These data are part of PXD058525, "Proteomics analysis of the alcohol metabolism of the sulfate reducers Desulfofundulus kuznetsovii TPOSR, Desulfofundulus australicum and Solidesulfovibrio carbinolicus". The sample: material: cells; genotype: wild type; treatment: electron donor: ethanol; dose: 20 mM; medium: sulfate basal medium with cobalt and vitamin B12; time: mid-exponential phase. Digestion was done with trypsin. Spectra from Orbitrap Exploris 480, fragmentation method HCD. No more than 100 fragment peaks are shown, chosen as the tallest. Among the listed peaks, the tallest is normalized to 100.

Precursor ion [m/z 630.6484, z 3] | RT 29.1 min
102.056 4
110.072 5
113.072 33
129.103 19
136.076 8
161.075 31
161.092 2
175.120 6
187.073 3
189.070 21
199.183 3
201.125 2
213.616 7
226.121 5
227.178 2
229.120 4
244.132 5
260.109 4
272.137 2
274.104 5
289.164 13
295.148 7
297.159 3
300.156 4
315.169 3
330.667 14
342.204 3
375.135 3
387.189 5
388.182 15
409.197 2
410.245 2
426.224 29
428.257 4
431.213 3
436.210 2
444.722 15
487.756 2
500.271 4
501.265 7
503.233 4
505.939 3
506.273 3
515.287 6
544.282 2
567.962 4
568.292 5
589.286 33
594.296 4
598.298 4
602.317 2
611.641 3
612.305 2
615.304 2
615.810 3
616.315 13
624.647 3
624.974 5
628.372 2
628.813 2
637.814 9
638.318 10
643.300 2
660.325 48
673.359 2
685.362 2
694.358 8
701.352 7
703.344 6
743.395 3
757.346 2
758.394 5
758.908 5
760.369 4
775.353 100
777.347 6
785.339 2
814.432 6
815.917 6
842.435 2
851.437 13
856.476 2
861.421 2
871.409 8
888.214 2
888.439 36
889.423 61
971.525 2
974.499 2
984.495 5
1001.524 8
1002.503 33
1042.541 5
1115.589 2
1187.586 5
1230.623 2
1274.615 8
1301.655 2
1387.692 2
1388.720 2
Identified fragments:
175.120: y1
289.164: y2
426.224: y3
213.616: y3^2+
589.286: y4
295.148: y4^2+
660.325: y5
330.667: y5^2+
775.353: y6
388.182: y6^2+
888.439: y7
444.722: y7^2+
1001.524: y8
501.265: y8^2+
1187.586: y10
594.296: y10^2+
1274.615: y11
637.814: y11^2+
1387.692: y12
694.358: y12^2+
758.394: y13^2+
815.917: y14^2+
544.282: y14^3+
851.437: y15^2+
567.962: y15^3+
611.641: y16^3+
189.070: b2
260.109: b3
375.135: b4
503.233: b5
616.315: b6
703.344: b7
760.369: b8
889.423: b9
1002.503: b10
1115.589: b11
1230.623: b12
615.810: b12^2+
1301.655: b13
272.137: y2-NH3
409.197: y3-NH3
643.300: y5-NH3
757.346: y6-H2O
628.813: y11-H2O^2+
842.435: y15-H2O^2+
598.298: b6-H2O
871.409: b9-H2O
436.210: b9-H2O^2+
984.495: b10-H2O
161.075: a2
861.421: a9
974.499: a10
624.647: precursor-H2O^3+
624.974: precursor-NH3^3+
187.073: int(AD)
199.183: int(LL-CO)
201.125: int(LS)
227.178: int(LL)
229.120: int(LD)
244.132: int(DK)
274.104: int(SGE)
300.156: int(GEL)
315.169: int(ADK)
342.204: int(LLD)
387.189: int(LSGE)
102.056: immonium E
110.072: immonium H
136.076: immonium Y
568.292: y15^3+ isotope
638.318: y11^2+ isotope
Peptide: GMADKLSGELLDAYHNR (firm, 99%)
PTMs: none | Error: +7.0 ppm | Intensity explained: 83% | Cleavages seen: 16 of 16 | Protein: Small ribosomal subunit protein uS7 (rpsG, A0A4P6HMJ3) | Protein positions: 115-131 | Measured neutral mass: 1888.923 Da